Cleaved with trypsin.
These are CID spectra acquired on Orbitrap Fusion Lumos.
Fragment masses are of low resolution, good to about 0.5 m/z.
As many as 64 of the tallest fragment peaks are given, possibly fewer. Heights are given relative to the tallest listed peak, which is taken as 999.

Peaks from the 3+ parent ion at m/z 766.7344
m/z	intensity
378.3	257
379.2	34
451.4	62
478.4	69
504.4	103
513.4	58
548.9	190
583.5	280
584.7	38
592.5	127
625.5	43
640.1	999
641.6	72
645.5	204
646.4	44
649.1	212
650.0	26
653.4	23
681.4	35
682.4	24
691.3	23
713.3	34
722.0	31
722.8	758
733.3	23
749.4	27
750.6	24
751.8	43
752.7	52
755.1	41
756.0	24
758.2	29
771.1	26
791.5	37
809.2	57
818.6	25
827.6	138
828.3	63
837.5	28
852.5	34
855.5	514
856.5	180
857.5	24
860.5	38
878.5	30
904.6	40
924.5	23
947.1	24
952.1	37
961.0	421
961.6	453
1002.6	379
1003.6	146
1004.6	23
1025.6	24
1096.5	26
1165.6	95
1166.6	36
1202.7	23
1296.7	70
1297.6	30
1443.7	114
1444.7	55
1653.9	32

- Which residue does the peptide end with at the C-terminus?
  Phenylalanine (F).

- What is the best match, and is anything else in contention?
  [+304.2071]-EEVESFASLFPLPGLPDF
Probability: 0.99

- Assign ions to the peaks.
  {"y3": 378.3, "y6": 645.5, "y8": 855.5, "y9": 1002.6, "y11": 1202.7, "b4": 791.5, "b5": 878.5, "b6": 1025.6, "b7": 1096.5, "b7^2": 548.9, "b8^2": 592.5, "b9": 1296.7, "b9^2": 649.1, "b10": 1443.7, "b10^2": 722.8, "b11^2": 771.1, "b12": 1653.9, "b12^2": 827.6, "b14^2": 904.6, "b15^2": 961.0, "y8-H2O": 837.5, "b5-H2O": 860.5, "b8-H2O": 1165.6, "b9-H2O^2": 640.1, "b12-H2O^2": 818.6, "b15-H2O^2": 952.1, "y3+i": 379.2, "y6+i": 646.4, "y8+i": 856.5, "y9+i": 1003.6, "b8-H2O+i": 1166.6, "b9+i": 1297.6, "b10+i": 1444.7}